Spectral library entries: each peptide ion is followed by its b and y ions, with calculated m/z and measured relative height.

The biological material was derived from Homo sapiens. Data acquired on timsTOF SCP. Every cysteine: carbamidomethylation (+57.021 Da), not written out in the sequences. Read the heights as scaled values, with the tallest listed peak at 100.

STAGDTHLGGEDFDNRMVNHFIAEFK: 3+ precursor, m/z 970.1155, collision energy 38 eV
294.181[72.9] (y2)
432.173[75.9] (b5)
494.261[81.2] (y4)
670.279[63.9] (b7)
753.388[100.0] (y12++)
754.413[37.6] (y6)
783.363[44.4] (b8)
840.385[65.4] (b9)
1034.981[31.6] (y17++)
1063.492[60.2] (y18++)

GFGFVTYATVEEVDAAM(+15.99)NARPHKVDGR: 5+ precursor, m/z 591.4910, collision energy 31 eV
232.140[38.5] (y2)
262.119[41.9] (b3)
404.725[63.7] (y7++)
409.187[43.0] (b4)
446.236[29.1] (y4)
482.775[72.1] (y8++)
508.255[31.8] (b5)
575.315[50.3] (y10++)
609.303[28.5] (b6)
648.833[65.9] (y11++)
684.352[30.7] (y12++)
719.870[100.0] (y13++)
772.366[17.3] (b7)
777.384[65.4] (y14++)
808.442[48.0] (y7)
826.918[68.2] (y15++)
843.404[51.4] (b8)
891.439[40.8] (y16++)
955.961[57.0] (y17++)
1172.562[36.3] (b11)

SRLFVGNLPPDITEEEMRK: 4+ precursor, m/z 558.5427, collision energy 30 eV
357.224[39.3] (b3)
387.716[41.0] (b7++)
434.254[100.0] (y3)
444.259[55.0] (b8++)
504.293[45.0] (b4)
518.261[16.2] (y8++)
563.297[46.7] (y4)
575.774[40.2] (y9++)
603.361[28.8] (b5)
624.300[86.9] (y10++)
660.383[70.3] (b6)
672.827[48.5] (y11++)
692.340[37.5] (y5)
774.426[87.4] (b7)
786.390[27.1] (y13++)
821.382[28.8] (y6)
887.510[40.2] (b8)
922.430[31.0] (y7)
1035.514[30.1] (y8)
1150.541[23.1] (y9)
1247.594[24.0] (y10)

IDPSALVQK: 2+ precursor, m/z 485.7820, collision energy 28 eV
275.171[100.0] (y2)
374.240[73.5] (y3)
484.240[78.5] (b5)
487.324[64.5] (y4)
558.361[47.9] (y5)
597.324[18.2] (b6)
645.393[28.9] (y6)
742.446[79.3] (y7)
857.473[9.1] (y8)

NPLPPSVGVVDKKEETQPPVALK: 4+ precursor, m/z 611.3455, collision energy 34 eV
325.187[84.3] (b3)
527.355[37.3] (y5)
624.408[55.2] (y6)
684.398[74.6] (y12++)
762.414[39.6] (b8)
853.514[100.0] (y8)
869.491[97.8] (y16++)
982.557[70.2] (y9)
1059.594[80.6] (y20++)
1111.599[62.7] (y10)
1239.694[37.3] (y11)

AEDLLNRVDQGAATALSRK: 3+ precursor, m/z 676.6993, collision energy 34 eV
316.114[73.8] (b3)
338.211[68.9] (y6++)
390.246[66.5] (y3)
429.198[54.9] (b4)
503.330[7.9] (y4)
574.367[69.5] (y5)
675.415[87.2] (y6)
677.341[12.2] (b13++)
743.908[25.6] (y14++)
746.452[58.5] (y7)
800.450[100.0] (y15++)
812.426[50.6] (b7)
817.489[32.9] (y8)
819.926[73.2] (b16++)
874.510[70.1] (y9)
914.505[54.2] (y17++)
1154.580[27.4] (b10)
1353.676[12.2] (b13)

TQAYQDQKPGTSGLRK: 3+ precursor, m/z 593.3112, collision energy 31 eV
301.151[43.2] (b3)
536.317[100.0] (y10++)
593.831[66.4] (y11++)
657.860[76.0] (y12++)
739.392[99.2] (y13++)
774.910[64.0] (y14++)
815.473[48.8] (y8)
1071.627[52.0] (y10)

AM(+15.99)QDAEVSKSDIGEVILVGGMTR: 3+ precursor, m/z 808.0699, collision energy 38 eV
219.080[14.4] (b2)
347.138[29.6] (b3)
367.205[18.3] (y7++)
423.747[18.3] (y8++)
462.165[10.3] (b4)
464.229[35.6] (y4)
521.250[58.6] (y5)
533.202[14.6] (b5)
589.753[22.9] (b11++)
620.318[100.0] (y6)
646.295[18.9] (b12++)
662.245[20.0] (b6)
674.806[12.0] (b13++)
733.403[52.2] (y7)
739.327[9.0] (b14++)
761.313[20.6] (b7)
787.932[22.7] (y15++)
788.862[40.5] (b15++)
831.448[9.6] (y16++)
845.404[13.1] (b16++)
846.487[38.2] (y8)
848.345[14.6] (b8)
880.982[17.4] (y17++)
901.946[23.8] (b17++)
945.504[17.8] (y18++)
945.555[8.6] (y9)
951.480[10.5] (b18++)
976.440[3.6] (b9)
979.991[18.5] (b19++)
981.022[16.5] (y19++)
1008.501[9.9] (b20++)
1038.536[21.9] (y20++)
1074.598[16.3] (y10)
1102.565[11.4] (y21++)
1131.619[8.1] (y11)
1176.083[10.7] (y22++)
1178.499[17.2] (b11)
1291.583[3.9] (b12)
1348.605[10.9] (b13)
1477.647[4.7] (b14)
1689.800[5.6] (b16)

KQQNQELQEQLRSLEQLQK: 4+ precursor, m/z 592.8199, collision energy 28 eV
275.171[29.9] (y2)
314.164[36.6] (b5++)
378.685[43.6] (b6++)
385.219[20.1] (b3)
388.255[29.5] (y3)
435.227[27.5] (b7++)
499.257[33.2] (b8++)
499.262[30.2] (b4)
516.314[25.2] (y4)
557.833[44.0] (y9++)
621.862[16.8] (y10++)
627.321[27.5] (b5)
645.357[27.2] (y5)
686.383[66.8] (y11++)
750.412[100.0] (y12++)
756.363[28.5] (b6)
758.441[23.8] (y6)
806.954[36.9] (y13++)
869.448[37.9] (b7)
871.476[53.0] (y14++)

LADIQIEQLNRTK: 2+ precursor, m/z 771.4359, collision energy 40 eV
300.155[100.0] (b3)
518.305[78.7] (y4)
759.447[64.8] (y6)
888.490[48.1] (y7)
1242.716[58.3] (y10)

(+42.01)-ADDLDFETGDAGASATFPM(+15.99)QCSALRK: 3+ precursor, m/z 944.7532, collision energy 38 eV
229.082[53.1] (b2)
303.214[26.6] (y2)
344.109[64.4] (b3)
416.298[62.7] (y3)
457.193[89.3] (b4)
487.335[42.9] (y4)
553.776[61.6] (y9++)
572.220[42.4] (b5)
627.310[100.0] (y10++)
677.834[43.5] (y11++)
713.352[31.1] (y12++)
719.288[55.9] (b6)
756.869[58.7] (y13++)
820.898[36.7] (y15++)
848.331[45.8] (b7)
856.416[61.6] (y16++)
913.930[82.5] (y17++)
942.441[79.6] (y18++)
949.379[44.1] (b8)
992.964[58.2] (y19++)
1057.486[47.5] (y20++)
1106.545[12.4] (y9)
1131.020[46.9] (y21++)
1188.533[36.7] (y22++)

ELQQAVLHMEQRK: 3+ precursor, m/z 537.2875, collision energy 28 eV
414.711[44.0] (y6++)
431.272[26.3] (y3)
471.253[43.0] (y7++)
520.787[30.0] (y8++)
556.306[19.2] (y9++)
560.315[23.5] (y4)
620.335[100.0] (y10++)
654.324[28.2] (b11++)
684.364[25.1] (y11++)
691.356[21.1] (y5)
828.414[50.8] (y6)
1040.567[9.9] (y8)
1111.604[14.9] (y9)